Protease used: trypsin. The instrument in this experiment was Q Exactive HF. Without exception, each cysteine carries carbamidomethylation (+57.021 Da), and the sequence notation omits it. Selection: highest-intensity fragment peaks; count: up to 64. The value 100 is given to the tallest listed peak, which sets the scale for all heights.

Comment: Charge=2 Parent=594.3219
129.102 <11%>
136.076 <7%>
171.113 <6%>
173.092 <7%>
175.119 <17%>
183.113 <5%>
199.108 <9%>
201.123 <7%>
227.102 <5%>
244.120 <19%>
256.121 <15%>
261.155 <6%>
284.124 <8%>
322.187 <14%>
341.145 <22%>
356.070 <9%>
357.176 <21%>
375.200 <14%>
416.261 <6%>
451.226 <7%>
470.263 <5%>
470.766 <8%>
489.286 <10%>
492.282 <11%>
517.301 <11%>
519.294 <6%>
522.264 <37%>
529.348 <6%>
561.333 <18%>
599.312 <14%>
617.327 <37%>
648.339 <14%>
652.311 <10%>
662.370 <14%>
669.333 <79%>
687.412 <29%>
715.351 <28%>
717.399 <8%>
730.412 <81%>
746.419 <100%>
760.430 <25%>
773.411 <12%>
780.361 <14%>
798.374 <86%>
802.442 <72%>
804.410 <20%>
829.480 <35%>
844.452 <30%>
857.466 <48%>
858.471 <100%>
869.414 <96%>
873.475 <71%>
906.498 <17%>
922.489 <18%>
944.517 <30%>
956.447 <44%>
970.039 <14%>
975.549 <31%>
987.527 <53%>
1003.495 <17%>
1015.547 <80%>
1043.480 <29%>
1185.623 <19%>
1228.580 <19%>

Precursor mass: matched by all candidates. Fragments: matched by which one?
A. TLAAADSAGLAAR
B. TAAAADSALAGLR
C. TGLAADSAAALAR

B, that is, TAAAADSALAGLR. Looking at matched b and y ions, we get 1 for A, 9 for B and 1 for C.

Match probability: 99%
Fragment annotation: 173.092 [b2], 175.119 [y1], 416.261 [y4], 529.348 [y5], 687.412 [y7], 802.442 [y8], 873.475 [y9], 944.517 [y10], 1015.547 [y11]
Likely also present: LDQVIELNGGK (2+), giving 261.155 [y3], 357.176 [b3], 375.200 [y4], 617.327 [y6], 730.412 [y7], 829.480 [y8]